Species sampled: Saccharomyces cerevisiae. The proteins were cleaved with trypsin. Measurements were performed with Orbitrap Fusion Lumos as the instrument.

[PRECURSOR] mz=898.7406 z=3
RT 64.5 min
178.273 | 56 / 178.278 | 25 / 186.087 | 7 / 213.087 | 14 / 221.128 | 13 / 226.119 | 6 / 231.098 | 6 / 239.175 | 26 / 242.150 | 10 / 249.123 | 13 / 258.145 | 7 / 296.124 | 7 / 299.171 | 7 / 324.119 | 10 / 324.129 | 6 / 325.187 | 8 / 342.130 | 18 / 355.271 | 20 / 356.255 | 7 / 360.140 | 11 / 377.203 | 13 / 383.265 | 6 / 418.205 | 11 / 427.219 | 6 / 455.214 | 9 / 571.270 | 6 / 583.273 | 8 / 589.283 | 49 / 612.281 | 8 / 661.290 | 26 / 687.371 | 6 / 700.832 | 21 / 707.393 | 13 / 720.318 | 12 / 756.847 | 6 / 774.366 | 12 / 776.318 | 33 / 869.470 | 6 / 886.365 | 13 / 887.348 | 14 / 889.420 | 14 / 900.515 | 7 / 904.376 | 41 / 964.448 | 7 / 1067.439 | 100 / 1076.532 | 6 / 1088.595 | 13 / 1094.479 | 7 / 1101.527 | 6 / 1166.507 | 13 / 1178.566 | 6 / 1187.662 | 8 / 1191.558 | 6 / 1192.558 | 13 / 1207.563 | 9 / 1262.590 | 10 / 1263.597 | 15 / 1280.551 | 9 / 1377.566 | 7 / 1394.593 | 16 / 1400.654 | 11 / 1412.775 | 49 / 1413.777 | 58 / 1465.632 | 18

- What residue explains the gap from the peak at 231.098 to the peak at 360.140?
  Gap: 129.042 | Match: glutamate (E) | Residue mass: 129.043

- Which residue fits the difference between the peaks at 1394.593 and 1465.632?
  Difference 71.039, in line with alanine (A) (residue mass 71.037).

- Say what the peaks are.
  418.205 (y3), 661.290 (y5), 776.318 (y6), 904.376 (y7), 1067.439 (y8), 1166.507 (y9), 1280.551 (y10), 1394.593 (y11), 1465.632 (y12), 231.098 (b2), 360.140 (b3), 1101.527 (b10), 886.365 (y7-H2O), 887.348 (y7-NH3), 1377.566 (y11-NH3), 213.087 (b2-H2O), 342.130 (b3-H2O), 455.214 (b4-H2O), 583.273 (b5-H2O), 299.171 (int(ANL))

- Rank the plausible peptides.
  ETELQMAANLQANNVYQDNERDQ - confident, 99%

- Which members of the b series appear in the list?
  b2, b3 and b10.

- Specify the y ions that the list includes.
  y3, y5, y6, y7, y8, y9, y10, y11 and y12.

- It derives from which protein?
  DNA replication licensing factor MCM6 (MCM6, P53091), residues 479 to 501.

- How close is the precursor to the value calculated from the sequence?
  Calc. m/z 898.7402, error +0.5 ppm.